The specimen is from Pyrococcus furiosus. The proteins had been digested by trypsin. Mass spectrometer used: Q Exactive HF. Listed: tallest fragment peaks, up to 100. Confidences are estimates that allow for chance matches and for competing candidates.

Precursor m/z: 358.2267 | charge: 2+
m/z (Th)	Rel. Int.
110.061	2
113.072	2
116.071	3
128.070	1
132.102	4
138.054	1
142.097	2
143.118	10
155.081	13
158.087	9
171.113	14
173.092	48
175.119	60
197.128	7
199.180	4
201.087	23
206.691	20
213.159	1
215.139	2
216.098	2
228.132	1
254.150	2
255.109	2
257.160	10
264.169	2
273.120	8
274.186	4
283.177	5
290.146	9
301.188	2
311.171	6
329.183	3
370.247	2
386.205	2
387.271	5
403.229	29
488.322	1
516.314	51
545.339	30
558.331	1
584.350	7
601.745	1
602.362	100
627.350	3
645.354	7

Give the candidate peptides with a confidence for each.
LGGTIVR (confidence 99%)

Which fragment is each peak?
143.118 is a2; 171.113 is b2; 175.119 is y1; 197.128 is int(TI-H2O); 213.159 is int(IV); 215.139 is int(TI); 216.098 is int(GGT); 228.132 is b3; 257.160 is y2-NH3; 264.169 is y5-H2O^2; 274.186 is y2; 301.188 is a4; 311.171 is b4-H2O; 329.183 is b4; 370.247 is y3-NH3; 387.271 is y3; 488.322 is y4; 545.339 is y5; 584.350 is y6-H2O; 602.362 is y6

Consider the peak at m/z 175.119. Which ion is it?
What appears at m/z 175.119 is y1, namely the last residue (R), charge 1+.

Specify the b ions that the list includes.
b2, b3 and b4.

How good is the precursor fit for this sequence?
Expected m/z 358.2267; deviation 0.0 ppm.

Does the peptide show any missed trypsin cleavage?
It has none.